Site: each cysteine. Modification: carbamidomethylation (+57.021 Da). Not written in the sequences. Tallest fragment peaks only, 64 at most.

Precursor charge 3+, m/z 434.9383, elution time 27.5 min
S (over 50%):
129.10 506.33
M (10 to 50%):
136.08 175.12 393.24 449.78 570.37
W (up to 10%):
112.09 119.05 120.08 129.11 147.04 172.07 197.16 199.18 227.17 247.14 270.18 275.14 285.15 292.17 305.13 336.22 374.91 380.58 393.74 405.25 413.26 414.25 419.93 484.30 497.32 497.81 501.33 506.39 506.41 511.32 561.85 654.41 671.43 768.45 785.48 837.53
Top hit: YKLLNGLAVRR
Assignment confidence: near certain
Mods: none
Theoretical neutral mass: 1301.7932 Da
Intensity explained: 70%
Bond coverage: 7 of 10
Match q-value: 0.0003
From protein: 40S ribosomal protein S3 (BJF96_g4548, A0A2J8CNG2)
Location: 110-120
Residues the ladder does not order: G6-L7, A8-R10
Peak annotations:
mz,ion
112.09,R-NH3 immonium
136.08,Y immonium
172.07,int NG
175.12,y1
199.18,int LL-CO
227.17,int LL
275.14,b2-NH3
285.15,int LNG
292.17,b2
336.22,y6(2+)
380.58,y10(3+)
393.24,y7(2+)
405.25,b3
413.26,y3-NH3
449.78,y8(2+)
484.30,y4-NH3
497.81,y9-NH3(2+)
501.33,y4
506.33,y9(2+)
561.85,y10-NH3(2+)
570.37,y10(2+)
654.41,y6-NH3
671.43,y6
768.45,y7-NH3
785.48,y7

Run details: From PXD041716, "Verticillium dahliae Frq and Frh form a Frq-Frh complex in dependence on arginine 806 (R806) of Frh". The sample comes from Verticillium dahliae JR2. The sample: strain: JR2; material: mycelium; medium: simulated xylem medium (liquid); time: 2 days. Digestion enzyme: trypsin. Tandem mass spectra were obtained on Q Exactive HF by means of HCD fragmentation.